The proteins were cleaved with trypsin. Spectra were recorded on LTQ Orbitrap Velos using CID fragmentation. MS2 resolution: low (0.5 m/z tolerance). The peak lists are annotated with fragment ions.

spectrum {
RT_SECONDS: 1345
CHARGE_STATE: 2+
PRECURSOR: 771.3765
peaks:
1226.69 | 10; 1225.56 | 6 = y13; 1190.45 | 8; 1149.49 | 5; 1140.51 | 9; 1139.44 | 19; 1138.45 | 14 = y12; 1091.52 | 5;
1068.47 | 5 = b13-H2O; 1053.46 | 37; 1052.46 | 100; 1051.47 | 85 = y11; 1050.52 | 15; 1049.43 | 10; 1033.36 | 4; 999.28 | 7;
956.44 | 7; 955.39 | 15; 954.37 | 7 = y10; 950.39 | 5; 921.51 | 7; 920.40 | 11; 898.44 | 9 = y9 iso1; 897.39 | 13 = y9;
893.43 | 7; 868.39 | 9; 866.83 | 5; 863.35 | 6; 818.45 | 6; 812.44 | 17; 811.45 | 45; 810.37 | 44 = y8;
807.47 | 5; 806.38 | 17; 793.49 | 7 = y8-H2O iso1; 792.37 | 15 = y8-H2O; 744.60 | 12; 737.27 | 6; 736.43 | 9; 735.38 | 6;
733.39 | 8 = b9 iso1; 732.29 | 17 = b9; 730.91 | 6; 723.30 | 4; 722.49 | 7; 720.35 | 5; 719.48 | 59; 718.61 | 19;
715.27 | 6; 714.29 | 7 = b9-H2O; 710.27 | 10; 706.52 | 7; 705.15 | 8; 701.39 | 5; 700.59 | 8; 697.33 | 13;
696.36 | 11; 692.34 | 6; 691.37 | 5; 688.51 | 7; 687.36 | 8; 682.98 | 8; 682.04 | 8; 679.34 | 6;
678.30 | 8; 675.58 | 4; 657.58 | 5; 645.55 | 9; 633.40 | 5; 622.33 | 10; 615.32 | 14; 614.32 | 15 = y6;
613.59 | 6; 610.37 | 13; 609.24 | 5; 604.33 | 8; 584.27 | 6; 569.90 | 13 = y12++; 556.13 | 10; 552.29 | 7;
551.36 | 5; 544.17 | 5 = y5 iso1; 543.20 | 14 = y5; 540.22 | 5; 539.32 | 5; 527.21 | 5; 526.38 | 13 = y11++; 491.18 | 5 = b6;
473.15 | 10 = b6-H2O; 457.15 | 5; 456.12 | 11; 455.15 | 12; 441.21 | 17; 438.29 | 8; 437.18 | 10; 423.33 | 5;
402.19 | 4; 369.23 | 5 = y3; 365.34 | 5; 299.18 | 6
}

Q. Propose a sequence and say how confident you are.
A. AASSSSPGSPVASSPSR(+10), probability 99%

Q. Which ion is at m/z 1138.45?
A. The peak at m/z 1138.45 is y12: the last 12 residues (SPGSPVASSPSR), charge 1+.

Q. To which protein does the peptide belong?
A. Golgi-specific brefeldin A-resistance guanine nucleotide exchange factor 1 (GBF1, Q92538), residues 1777 to 1793.

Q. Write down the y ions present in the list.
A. y3, y5, y6, y8, y9, y10, y11, y12 and y13.